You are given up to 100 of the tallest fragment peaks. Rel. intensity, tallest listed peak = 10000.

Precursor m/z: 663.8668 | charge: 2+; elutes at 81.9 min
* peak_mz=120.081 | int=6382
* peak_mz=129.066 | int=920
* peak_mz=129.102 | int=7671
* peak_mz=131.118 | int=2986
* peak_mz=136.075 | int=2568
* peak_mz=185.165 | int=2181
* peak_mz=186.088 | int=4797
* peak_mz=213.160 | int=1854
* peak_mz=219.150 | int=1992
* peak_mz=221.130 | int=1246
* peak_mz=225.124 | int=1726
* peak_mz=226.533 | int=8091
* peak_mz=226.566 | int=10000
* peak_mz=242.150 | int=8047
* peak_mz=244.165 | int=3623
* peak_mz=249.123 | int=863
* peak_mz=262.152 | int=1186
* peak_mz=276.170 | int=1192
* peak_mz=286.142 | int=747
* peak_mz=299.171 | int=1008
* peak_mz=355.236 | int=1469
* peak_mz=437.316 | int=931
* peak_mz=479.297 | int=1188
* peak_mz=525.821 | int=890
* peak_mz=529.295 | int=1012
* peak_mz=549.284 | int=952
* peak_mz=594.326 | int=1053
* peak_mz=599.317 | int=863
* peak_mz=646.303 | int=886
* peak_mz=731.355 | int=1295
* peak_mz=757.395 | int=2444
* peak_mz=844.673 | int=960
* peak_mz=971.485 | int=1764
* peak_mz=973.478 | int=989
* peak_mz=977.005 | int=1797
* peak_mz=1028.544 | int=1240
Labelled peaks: y1-H2O = 129.102, b2 = 186.088, y2 = 244.165, b3 = 299.171, y5 = 529.295, y7 = 757.395, y10 = 1028.544
Leading candidate: GQLASLLDGLDPK
Posterior probability: 90%
Modified residues: none
Mass error: -0.0 ppm
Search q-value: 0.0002
Source protein: Nucleolar protein 58 (FOMPIDRAFT_1159146, S8FXZ5)
Protein positions: 122-134
Order not shown by the fragments: G1-Q2, A4-L6, L7-D8, G9-D11, P12-K13

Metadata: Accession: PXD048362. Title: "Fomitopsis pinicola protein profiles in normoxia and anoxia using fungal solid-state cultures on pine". The analysed material came from Fomitopsis pinicola. The proteins underwent trypsin digestion. Tandem mass spectra were obtained on Orbitrap Exploris 480.